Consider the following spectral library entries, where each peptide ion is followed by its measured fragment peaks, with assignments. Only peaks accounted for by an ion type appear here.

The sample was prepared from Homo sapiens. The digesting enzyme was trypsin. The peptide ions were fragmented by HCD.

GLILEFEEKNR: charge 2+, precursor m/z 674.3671
[1177.620,15] = y(9)
[1064.539,95] = y(8)
[1047.516,5] = y(8)-17
[951.453,100] = y(7)
[934.435,12] = y(7)-17
[933.447,13] = y(7)-18
[822.412,88] = y(6)
[665.854,8] = prec-17^2
[665.366,1] = prec-18^2
[589.314,33] = y(9)^2
[580.805,2] = y(9)-17^2
[546.302,22] = y(4)
[532.774,40] = y(8)^2
[526.326,5] = b(5)
[524.261,2] = y(8)-17^2
[498.330,2] = a(5)
[476.233,9] = y(7)^2
[467.226,6] = y(7)-18^2
[417.257,13] = y(3)
[411.709,10] = y(6)^2
[397.282,8] = b(4)
[369.286,5] = a(4)
[356.218,5] = internal-ILE
[289.161,7] = y(2)
[284.197,66] = b(3)
[243.134,9] = internal-LE
[227.176,8] = internal-LI
[215.140,5] = internal-LE-28
[199.181,11] = internal-LI-28
[175.119,10] = y(1)
[171.113,23] = b(2)
[143.118,19] = a(2)
[120.082,2] = imm. F
Reliability: very high

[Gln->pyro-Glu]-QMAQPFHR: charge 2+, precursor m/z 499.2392
[755.390,3] = y(6)
[738.369,3] = y(6)-17
[684.358,5] = y(5)
[667.330,6] = y(5)-17
[556.299,100] = y(4)
[539.276,6] = y(4)-17
[538.289,1] = y(4)-18
[490.724,4] = prec-17^2
[459.247,7] = y(3)
[442.175,3] = b(4)
[414.180,1] = a(4)
[382.187,2] = internal-PFH
[334.170,11] = y(5)-17^2
[331.144,13] = internal-MAQ
[314.117,16] = b(3)
[312.178,10] = y(2)
[295.150,3] = y(2)-17
[286.121,6] = a(3)
[278.654,10] = y(4)^2
[243.080,5] = b(2)
[215.085,3] = a(2)
[200.103,13] = internal-AQ
[175.119,15] = y(1)
[158.095,2] = y(1)-17
[120.081,11] = imm. F
[110.072,4] = imm. H
Reliability: very high